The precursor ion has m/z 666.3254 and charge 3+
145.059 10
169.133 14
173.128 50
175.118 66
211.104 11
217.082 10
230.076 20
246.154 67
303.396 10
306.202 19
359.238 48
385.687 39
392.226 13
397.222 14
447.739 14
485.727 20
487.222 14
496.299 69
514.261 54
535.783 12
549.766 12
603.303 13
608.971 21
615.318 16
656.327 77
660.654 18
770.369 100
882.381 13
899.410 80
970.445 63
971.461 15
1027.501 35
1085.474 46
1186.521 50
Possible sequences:
1) (+57.02)-DGTRKPVTDAENC(+57.02)HLAR (confidence 75%)
Observed mass: 1995.954 Da
Assignments:
145.059 10 a1
169.133 14 unassigned
173.128 50 unassigned
175.118 66 y1
211.104 11 unassigned
217.082 10 TD internal
230.076 20 b2
246.154 67 y2
303.396 10 unassigned
306.202 19 unassigned
359.238 48 y3
385.687 39 y6++
392.226 13 unassigned
397.222 14 unassigned
447.739 14 b8-H2O++
485.727 20 y8++
487.222 14 b4
496.299 69 y4
514.261 54 b9++
535.783 12 unassigned
549.766 12 unassigned
603.303 13 unassigned
608.971 21 y16+++
615.318 16 b5
656.327 77 y5
660.654 18 unassigned
770.369 100 y6
882.381 13 y7-NH3
899.410 80 y7
970.445 63 y8
971.461 15 unassigned
1027.501 35 b9
1085.474 46 y9
1186.521 50 y10

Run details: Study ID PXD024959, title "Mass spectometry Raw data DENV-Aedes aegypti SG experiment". Species listed for the study: Aedes aegypti and Dengue virus. Digestion protease: trypsin.